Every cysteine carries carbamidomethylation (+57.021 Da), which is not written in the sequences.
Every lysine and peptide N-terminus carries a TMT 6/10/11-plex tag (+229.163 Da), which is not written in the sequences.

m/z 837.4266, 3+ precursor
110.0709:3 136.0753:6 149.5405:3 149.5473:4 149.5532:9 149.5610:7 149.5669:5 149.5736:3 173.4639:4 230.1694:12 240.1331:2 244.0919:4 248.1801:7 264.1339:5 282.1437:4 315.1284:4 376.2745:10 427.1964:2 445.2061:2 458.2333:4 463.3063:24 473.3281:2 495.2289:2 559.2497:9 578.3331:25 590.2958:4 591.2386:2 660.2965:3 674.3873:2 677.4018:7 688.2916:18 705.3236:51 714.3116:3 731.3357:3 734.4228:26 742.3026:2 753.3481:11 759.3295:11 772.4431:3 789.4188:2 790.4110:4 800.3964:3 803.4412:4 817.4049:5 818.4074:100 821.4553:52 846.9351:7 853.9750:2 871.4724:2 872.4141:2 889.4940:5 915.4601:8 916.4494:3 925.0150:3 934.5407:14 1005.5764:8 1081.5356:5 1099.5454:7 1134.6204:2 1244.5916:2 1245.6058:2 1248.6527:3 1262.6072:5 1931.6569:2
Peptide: GTSDDLPPSYNEAISGVDSK (99%)
Elemental formula: C102[13C]8H174N24[15N]2O40
Theoretical neutral mass: 2509.2590 Da
Precursor error: -0.4 ppm
Explained intensity: 78%
Bond coverage: 15 of 19
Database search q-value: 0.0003
Protein: Uncharacterized protein (CTHT_0019920, G0S371)
Organism: Chaetomium thermophilum
Observed mass: 2509.258 Da
Residues the ladder does not order: G1-D4, P8-S9
Peak identities: 136.0753 Imm-Y, 230.1694 whole tag, 244.0919 int(NE), 264.1339 int(PPS-H2O), 282.1437 int(PPS), 315.1284 int(NEA), 376.2745 y1, 445.2061 int(PPSY), 463.3063 y2, 559.2497 int(PPSYN), 578.3331 y3, 590.2958 b4, 591.2386 int(PSYNE), 677.4018 y4, 688.2916 int(PPSYNE), 705.3236 b5, 734.4228 y5, 790.4110 a6, 800.3964 b6-H2O, 803.4412 y6-H2O, 818.4074 b6, 821.4553 y6, 846.9351 y14^2+, 915.4601 b7, 934.5407 y7, 1005.5764 y8, 1081.5356 b9-H2O, 1099.5454 b9, 1134.6204 y9, 1244.5916 b10-H2O, 1245.6058 b10-H2O iso1, 1248.6527 y10, 1262.6072 b10

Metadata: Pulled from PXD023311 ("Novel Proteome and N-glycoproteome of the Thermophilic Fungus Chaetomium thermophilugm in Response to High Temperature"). This one is from Thermochaetoides thermophila. Digestion of the proteins employed trypsin. Acquisition details: instrument Q Exactive Plus, fragmentation HCD.